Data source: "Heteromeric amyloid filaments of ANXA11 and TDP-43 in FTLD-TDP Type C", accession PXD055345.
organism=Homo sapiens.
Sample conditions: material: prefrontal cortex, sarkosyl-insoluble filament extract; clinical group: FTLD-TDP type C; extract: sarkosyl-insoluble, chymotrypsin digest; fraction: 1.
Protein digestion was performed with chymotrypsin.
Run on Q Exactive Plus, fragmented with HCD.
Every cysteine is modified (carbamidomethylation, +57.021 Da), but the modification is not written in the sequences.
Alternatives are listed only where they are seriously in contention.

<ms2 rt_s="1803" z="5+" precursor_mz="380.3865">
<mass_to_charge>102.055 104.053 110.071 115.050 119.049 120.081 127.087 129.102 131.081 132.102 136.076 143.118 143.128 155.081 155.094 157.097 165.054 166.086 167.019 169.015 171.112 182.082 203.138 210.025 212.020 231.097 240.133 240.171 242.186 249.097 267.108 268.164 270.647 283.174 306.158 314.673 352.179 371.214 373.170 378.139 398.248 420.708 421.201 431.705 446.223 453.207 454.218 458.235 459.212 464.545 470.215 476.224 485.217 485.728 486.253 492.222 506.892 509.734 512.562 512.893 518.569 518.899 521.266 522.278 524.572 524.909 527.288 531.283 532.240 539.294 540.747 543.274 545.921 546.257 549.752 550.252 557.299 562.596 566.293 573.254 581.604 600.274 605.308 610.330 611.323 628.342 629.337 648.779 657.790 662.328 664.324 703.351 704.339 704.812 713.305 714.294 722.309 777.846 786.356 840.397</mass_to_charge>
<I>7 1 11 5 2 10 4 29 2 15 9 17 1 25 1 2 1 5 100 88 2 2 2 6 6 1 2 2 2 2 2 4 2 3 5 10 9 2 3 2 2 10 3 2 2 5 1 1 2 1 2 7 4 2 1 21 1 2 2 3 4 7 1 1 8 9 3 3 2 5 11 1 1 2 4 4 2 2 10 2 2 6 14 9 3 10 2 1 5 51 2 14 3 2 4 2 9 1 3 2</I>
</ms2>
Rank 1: VGGIKEDTEEHHLRDY (confidence 99%)
PTMs: none
Formula: C81H124N24O29
Error: -0.3 ppm
Bonds covered: 11 of 15
Measured neutral mass: 1896.896 Da
Order taken from the database: V1-G2, G3-I4, R14-D15
Fragment annotation: 129.102 a2 | 703.351 y5 | 110.071 immonium H | 540.747 y8-H2O²⁺ | 420.708 y6²⁺ | 566.293 y4 | 352.179 y5²⁺ | 136.076 immonium Y | 524.909 y12³⁺ M+1 | 722.309 y11²⁺ | 524.572 y12³⁺ | 476.224 y7-H2O²⁺ | 102.055 immonium E | 600.274 y9²⁺ | 453.207 y3 | 657.790 y10²⁺ | 550.252 y8²⁺ M+1 | 713.305 y11-H2O²⁺ | 549.752 y8²⁺ | 786.356 y12²⁺ | 373.170 internal KED | 182.082 y1 | 157.097 b2 | 486.253 internal IKED | 777.846 y12-NH3²⁺ | 522.278 internal HLRD | 648.779 y10-H2O²⁺